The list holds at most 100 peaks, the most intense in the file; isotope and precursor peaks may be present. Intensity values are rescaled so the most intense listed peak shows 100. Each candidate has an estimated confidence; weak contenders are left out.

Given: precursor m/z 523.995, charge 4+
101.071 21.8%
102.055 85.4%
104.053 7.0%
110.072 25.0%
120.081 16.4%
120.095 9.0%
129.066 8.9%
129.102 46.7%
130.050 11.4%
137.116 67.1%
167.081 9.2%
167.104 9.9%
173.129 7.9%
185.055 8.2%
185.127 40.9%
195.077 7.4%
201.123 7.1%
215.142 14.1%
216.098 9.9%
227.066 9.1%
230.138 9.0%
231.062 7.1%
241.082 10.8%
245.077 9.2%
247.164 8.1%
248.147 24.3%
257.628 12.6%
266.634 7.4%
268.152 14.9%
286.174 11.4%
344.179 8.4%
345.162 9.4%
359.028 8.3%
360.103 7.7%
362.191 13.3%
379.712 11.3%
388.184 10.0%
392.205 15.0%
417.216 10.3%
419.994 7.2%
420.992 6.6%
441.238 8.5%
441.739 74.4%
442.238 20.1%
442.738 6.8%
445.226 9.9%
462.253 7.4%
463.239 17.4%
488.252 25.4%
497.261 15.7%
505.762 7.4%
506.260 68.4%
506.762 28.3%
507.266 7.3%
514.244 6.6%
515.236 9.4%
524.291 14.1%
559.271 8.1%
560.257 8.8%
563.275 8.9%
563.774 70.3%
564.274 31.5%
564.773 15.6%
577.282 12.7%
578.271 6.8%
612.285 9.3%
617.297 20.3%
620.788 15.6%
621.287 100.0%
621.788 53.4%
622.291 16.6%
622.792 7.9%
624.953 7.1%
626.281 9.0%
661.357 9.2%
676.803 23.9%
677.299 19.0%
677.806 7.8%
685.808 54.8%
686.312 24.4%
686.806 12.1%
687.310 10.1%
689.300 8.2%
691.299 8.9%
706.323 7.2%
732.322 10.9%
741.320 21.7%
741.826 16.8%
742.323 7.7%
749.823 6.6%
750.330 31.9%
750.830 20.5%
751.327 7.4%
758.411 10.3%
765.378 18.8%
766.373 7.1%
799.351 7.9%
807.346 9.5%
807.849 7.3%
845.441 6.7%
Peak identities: y1 +R[Label:13C(6)15N(4)] at 185.127, y2 +T at 286.174, y3 +M at 417.216, y4 +A at 488.252, y5 +E at 617.297, y6++ +R[Label:13C(6)15N(4)] at 392.205, y7++ +V at 441.739, y8++ +E at 506.260, y9++ +D at 563.774, y10++ +D at 621.287, y11++ +E at 685.808, y12++ +E at 750.330, y13++ +N at 807.346, y8-H2O++ at 497.261, y10-H2O++ at 612.285, y11-H2O++ at 676.803, y12-H2O++ at 741.320, b2-H2O at 247.164, b2-NH3 at 248.147, b3-NH3 at 362.191, b4-H2O at 462.253, b4-NH3 at 463.239, b5-NH3 at 577.282, b6-NH3 at 706.323, a1 at 101.071, int(NT) at 216.098, int(ED-H2O) at 227.066, int(DD) at 231.062, int(ED) at 245.077, int(EDD) at 360.103, immonium E at 102.055, immonium M at 104.053, y7++ isotope at 442.238, y7++ 2nd isotope at 442.738, y8++ isotope at 506.762, y8++ 2nd isotope at 507.266, y9++ isotope at 564.274, y9++ 2nd isotope at 564.773, y10++ isotope at 621.788, y10++ 2nd isotope at 622.291, y10++ 3rd isotope at 622.792, y11-H2O++ isotope at 677.299, y11-H2O++ 2nd isotope at 677.806, y11++ isotope at 686.312, y12-H2O++ isotope at 741.826, y12-H2O++ 2nd isotope at 742.323, y12++ isotope at 750.830, y12++ 2nd isotope at 751.327, y13++ isotope at 807.849
First choice: QK[Label:13C(6)15N(2)]NTNEEDDEVR[Label:13C(6)15N(4)]EAMTR[Label:13C(6)15N(4)] [high, 99%]
Chemical formula: C62[13C]18H133N17[15N]10O35S; Theoretical neutral mass: 2091.9485 Da; Explained intensity: 66%; Taxon: Homo sapiens; Neutral mass: 2091.951 Da; Stretches of unproven order: Q1-T4

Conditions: The sample comes from Homo sapiens. Conditions of this sample: strain: HEK293T; material: nuclear extract pull-down; extract: mononucleosome pull-down, in-gel digest; bait: H2AK119ub1 mononucleosome and unmodified H2A mononucleosome mixed. The enzyme used for digestion was trypsin. MS2 spectra: HCD, acquired on Q Exactive.